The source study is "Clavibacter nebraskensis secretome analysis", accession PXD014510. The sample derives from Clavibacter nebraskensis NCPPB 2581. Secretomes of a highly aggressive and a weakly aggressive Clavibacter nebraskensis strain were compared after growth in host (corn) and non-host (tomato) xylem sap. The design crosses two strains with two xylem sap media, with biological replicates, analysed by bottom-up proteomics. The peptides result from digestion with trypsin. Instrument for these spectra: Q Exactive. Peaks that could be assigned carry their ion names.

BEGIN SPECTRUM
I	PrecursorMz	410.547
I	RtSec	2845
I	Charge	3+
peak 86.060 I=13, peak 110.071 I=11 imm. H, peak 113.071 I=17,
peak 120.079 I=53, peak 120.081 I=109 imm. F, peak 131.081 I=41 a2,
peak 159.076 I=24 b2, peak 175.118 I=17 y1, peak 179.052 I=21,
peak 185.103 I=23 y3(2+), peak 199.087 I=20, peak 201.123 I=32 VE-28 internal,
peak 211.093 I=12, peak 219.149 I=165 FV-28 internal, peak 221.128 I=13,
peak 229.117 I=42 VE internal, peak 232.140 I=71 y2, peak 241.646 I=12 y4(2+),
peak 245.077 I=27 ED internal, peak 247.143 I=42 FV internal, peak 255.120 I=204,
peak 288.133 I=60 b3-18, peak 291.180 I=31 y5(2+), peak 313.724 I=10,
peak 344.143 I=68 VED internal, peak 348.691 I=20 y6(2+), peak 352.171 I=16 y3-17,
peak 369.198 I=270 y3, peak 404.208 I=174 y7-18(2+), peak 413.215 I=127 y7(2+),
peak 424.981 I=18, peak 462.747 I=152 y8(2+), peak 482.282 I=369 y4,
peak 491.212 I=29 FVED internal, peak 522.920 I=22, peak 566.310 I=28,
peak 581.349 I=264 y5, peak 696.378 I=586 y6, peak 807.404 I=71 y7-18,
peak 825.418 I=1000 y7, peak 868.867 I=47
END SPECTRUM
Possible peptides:
1. GTFVEDVLHGR (99%)
Formula: C54H84N16O17
From protein: Hypothetical membrane protein (CMN_02345, A0AAI9EL15)
Location: 65-75
Residues the ladder does not order: G1-T2